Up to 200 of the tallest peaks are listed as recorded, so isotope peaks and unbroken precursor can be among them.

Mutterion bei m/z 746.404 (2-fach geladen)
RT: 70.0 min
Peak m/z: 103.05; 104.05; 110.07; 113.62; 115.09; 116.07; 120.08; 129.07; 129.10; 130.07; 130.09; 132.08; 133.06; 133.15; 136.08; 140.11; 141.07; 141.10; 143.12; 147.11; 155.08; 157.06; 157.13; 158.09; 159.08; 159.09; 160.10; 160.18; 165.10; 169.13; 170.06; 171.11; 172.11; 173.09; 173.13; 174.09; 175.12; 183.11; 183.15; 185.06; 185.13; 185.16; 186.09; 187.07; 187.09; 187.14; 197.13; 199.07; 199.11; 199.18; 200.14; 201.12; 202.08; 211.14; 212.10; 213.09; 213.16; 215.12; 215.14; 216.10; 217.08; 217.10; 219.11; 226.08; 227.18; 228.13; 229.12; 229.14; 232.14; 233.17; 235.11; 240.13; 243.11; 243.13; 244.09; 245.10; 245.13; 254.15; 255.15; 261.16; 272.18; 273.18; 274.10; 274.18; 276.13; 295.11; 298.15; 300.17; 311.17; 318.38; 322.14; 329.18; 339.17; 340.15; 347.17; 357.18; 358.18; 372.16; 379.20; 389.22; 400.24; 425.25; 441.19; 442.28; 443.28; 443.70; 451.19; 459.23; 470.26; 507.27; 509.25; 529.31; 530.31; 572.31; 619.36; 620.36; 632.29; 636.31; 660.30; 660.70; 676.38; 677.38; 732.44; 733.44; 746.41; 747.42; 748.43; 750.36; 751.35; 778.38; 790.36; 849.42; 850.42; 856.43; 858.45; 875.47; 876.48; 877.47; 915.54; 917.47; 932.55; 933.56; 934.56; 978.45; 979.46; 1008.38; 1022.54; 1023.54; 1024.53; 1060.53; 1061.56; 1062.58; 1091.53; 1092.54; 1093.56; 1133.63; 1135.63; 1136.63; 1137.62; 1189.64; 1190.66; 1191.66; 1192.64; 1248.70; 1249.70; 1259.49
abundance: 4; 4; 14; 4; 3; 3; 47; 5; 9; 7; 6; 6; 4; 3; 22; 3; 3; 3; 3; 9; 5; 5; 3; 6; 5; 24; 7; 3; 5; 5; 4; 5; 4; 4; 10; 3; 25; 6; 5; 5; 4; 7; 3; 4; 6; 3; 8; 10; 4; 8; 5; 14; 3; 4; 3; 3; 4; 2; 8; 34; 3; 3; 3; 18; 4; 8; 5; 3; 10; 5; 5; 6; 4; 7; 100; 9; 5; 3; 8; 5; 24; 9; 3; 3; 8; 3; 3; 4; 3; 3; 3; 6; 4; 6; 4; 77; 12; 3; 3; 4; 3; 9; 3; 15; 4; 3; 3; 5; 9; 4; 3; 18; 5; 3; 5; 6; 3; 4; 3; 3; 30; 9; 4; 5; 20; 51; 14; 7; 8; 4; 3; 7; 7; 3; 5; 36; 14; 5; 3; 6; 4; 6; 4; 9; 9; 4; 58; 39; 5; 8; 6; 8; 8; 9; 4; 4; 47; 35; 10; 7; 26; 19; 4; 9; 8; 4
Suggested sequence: NEILFQAFSPLGR
Probability correct: 0.99
Competing matches: none
Mods: none
Monoisotopic mass: 1490.7882 Da
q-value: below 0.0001
Residues whose order the peaks leave open: N1-E2, Q6-A7, P10-L11
Marked peaks: 120.08 immonium F | 143.12 int(LG-CO) | 158.09 y(1)-NH3 | 171.11 int(LG) | 175.12 y(1) | 183.15 int(PL-CO) | 199.18 int(IL-CO) | 211.14 int(PL) | 215.14 int(EI-CO) | 216.10 a(2) | 217.10 a(2) 13C | 219.11 int(AF) | 226.08 b(2)-H2O | 227.18 int(IL) | 232.14 y(2) | 233.17 int(LF-CO) | 235.11 int(FS) | 243.13 int(EI) | 244.09 b(2) | 245.10 b(2) 13C | 261.16 int(LF) | 276.13 int(FQ) | 329.18 a(3) | 339.17 b(3)-H2O | 340.15 b(3)-NH3 | 347.17 int(FQA) | 357.18 b(3) | 358.18 b(3) 13C | 389.22 int(LFQ) | 425.25 y(4)-NH3 | 442.28 y(4) | 443.28 y(4) 13C | 470.26 b(4) | 529.31 y(5) | 530.31 y(5) 13C | 676.38 y(6) | 677.38 y(6) 13C | 746.41 precursor++ | 858.45 y(8)-NH3 | 875.47 y(8) | 876.48 y(8) 13C | 1022.54 y(9) | 1023.54 y(9) 13C | 1135.63 y(10) | 1136.63 y(10) 13C | 1248.70 y(11) | 1249.70 y(11) 13C

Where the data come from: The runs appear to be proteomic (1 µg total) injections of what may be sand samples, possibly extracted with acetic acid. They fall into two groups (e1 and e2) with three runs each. The proteins underwent trypsin digestion. Fragmentation by HCD.